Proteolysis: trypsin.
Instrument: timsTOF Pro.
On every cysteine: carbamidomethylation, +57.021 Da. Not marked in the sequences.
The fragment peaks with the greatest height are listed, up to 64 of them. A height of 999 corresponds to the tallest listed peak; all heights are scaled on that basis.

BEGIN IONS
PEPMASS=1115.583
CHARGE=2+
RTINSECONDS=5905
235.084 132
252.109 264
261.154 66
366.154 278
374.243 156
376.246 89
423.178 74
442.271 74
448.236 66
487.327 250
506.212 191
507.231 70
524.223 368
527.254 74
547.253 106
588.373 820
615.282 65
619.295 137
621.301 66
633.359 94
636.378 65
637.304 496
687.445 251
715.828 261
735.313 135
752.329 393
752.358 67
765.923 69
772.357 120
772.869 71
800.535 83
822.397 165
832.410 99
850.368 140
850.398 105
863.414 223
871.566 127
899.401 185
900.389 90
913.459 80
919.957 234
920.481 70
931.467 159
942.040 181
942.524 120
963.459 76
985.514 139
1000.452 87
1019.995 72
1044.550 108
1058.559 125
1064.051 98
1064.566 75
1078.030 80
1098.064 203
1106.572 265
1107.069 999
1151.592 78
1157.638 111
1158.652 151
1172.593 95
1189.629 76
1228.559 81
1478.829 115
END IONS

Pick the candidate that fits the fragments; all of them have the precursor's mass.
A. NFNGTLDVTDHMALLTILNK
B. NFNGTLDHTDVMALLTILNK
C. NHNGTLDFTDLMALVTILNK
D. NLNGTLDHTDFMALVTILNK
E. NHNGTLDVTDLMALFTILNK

C, peptide NHNGTLDFTDLMALVTILNK. Matched b and y fragment ions: 6 for A, 8 for B, 21 for C, 12 for D and 13 for E.

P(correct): 99%
Identified fragments: 235.084 -> b2-NH3, 252.109 -> b2, 261.154 -> y2, 366.154 -> b3, 374.243 -> y3, 423.178 -> b4, 442.271 -> internal-TILN, 487.327 -> y4, 506.212 -> b5-H2O, 524.223 -> b5, 588.373 -> y5, 619.295 -> b6-H2O, 637.304 -> b6, 687.445 -> y6, 715.828 -> b13(2+), 735.313 -> b7-NH3, 752.329 -> b7, 772.357 -> b14(2+), 800.535 -> y7, 863.414 -> b16-H2O(2+), 871.566 -> y8, 899.401 -> b8, 919.957 -> b17-H2O(2+), 985.514 -> b18(2+), 1000.452 -> b9, 1058.559 -> y19(2+), 1106.572 -> precursor-H2O(2+), 1107.069 -> precursor-NH3(2+), 1228.559 -> b11, 1478.829 -> y13